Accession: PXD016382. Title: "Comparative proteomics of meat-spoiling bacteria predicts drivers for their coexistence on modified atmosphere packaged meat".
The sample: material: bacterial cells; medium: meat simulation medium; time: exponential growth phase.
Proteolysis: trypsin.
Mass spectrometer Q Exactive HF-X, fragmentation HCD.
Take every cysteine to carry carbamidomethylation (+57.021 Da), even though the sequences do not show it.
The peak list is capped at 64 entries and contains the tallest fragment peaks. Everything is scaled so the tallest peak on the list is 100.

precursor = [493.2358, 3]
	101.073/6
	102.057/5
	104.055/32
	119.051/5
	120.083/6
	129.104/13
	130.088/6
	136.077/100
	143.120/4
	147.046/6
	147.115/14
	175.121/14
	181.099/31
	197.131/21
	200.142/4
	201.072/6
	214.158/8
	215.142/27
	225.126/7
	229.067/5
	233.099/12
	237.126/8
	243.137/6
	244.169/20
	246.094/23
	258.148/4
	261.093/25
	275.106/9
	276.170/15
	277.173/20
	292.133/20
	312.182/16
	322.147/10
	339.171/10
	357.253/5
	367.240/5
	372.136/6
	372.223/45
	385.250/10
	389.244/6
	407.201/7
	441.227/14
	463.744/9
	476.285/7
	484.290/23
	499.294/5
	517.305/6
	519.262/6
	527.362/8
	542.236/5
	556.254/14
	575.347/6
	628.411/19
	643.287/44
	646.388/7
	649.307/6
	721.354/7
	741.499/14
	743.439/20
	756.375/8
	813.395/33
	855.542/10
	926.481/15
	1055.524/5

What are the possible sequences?
YQMELGLSDEHR - 99%

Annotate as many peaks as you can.
imm Q at 101.07, imm E at 102.06, imm M at 104.06, imm Y at 136.08, y1 at 175.12, int. EL-CO at 215.14, int. EL-H2O at 225.13, int. ME-CO at 233.10, int. EL at 243.14, int. GLS at 258.15, int. ME at 261.09, b2-NH3 at 275.11, b2 at 292.13, y2 at 312.18, y5(2+) at 322.15, y7(2+) at 407.20, y3 at 441.23, y8(2+) at 463.74, y9-H2O(2+) at 519.26, y4 at 556.25, y5 at 643.29, y11-NH3(2+) at 649.31, y6 at 756.38, y7 at 813.40, y8 at 926.48, y9 at 1055.52

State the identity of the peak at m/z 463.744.
The m/z 463.744 peak is y8(2+), meaning the last 8 residues (LGLSDEHR), charge 2+.

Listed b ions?
b2.